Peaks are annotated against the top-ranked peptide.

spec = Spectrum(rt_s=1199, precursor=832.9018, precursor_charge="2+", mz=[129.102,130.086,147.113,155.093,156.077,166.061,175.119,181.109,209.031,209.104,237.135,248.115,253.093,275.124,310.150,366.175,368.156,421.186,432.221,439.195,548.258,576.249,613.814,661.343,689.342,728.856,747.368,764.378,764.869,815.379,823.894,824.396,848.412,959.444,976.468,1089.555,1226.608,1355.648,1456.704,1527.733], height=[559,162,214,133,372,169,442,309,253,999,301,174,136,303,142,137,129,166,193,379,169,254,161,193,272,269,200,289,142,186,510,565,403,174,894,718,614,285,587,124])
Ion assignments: 175.119 y1; 432.221 y3; 747.368 y6; 848.412 y7; 976.468 y8; 1089.555 y9; 1226.608 y10; 613.814 y10++; 1355.648 y11; 1456.704 y12; 728.856 y12++; 1527.733 y13; 764.378 y13++; 209.104 b2; 310.150 b3; 439.195 b4; 576.249 b5; 689.342 b6; 959.444 y8-NH3; 421.186 b4-H2O; 181.109 a2; 548.258 a5; 661.343 a6; 823.894 parent-H2O++; 824.396 parent-NH3++; 368.156 internal TEH
Proposed sequence: HATEHIQTSVEQER [99%]
PTMs: none | Formula: C68H109N23O26 | Intensity explained: 74% | Backbone bonds with an ion: 10 of 13 | Neutral mass: 1663.789 Da | Order not fixed by the main ion series: S9-E11, Q12-E13

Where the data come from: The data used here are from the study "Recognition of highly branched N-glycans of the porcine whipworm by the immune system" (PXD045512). Derived from Trichuris suis. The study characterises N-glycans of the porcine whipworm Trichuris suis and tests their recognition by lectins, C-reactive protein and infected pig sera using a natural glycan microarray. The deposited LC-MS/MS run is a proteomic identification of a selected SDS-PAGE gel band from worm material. The protein sample was treated with trypsin for digestion. Instrument | Q Exactive.